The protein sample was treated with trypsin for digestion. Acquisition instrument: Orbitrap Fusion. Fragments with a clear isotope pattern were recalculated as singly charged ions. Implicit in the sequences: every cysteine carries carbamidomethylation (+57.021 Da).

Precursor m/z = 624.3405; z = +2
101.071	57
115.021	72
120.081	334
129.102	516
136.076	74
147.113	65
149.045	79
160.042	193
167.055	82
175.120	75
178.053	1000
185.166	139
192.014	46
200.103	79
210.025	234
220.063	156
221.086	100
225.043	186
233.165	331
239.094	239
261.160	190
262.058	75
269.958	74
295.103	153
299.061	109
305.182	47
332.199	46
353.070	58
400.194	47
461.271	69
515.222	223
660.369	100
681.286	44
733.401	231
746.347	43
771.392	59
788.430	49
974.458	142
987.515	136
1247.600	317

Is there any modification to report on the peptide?
No modification to report.

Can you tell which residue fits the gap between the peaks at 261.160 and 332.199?
The separation is 71.039, consistent with alanine (A) at residue mass 71.037.

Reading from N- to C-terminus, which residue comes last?
Lysine, written K.

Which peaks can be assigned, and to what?
147.113 → y(1)
305.182 → y(3)
461.271 → y(5)
660.369 → y(7)
788.430 → y(8)
987.515 → y(10)
261.160 → b(2)
332.199 → b(3)
129.102 → y(1)-H2O
771.392 → y(8)-NH3
233.165 → a(2)
101.071 → imm. Q
120.081 → imm. F

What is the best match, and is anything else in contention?
IFAQQAQGVASK (0.99)

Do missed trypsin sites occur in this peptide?
None present.

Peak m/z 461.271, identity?
At m/z 461.271 the ion is y(5), which denotes the last 5 residues (GVASK), charge 1+.

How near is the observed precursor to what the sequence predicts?
The m/z should be 624.3408 in theory, so the error is -0.4 ppm.

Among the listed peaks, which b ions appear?
b2 and b3.